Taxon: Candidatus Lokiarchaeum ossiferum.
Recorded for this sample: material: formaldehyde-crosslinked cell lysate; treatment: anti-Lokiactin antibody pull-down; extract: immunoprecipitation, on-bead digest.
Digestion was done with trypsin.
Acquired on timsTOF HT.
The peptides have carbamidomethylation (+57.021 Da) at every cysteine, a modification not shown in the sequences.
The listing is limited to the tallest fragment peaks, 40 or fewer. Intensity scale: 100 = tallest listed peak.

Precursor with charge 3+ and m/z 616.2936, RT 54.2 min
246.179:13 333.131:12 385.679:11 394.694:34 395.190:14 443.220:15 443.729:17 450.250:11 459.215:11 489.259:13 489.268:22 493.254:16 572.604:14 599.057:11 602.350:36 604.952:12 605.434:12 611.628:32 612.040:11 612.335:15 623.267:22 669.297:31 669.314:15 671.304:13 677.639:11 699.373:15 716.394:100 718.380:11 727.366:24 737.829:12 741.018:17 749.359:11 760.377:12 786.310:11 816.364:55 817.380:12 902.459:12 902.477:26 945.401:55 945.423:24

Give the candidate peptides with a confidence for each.
SYRDFFEWNIQDVK
Match confidence: high

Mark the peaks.
246.179,y2
443.220,y7-NH3^2
489.268,y4
602.350,y5
623.267,b9^2
669.297,b5
671.304,b10-NH3^2
699.373,y6-NH3
716.394,y6
816.364,b6
902.477,y7
945.401,b7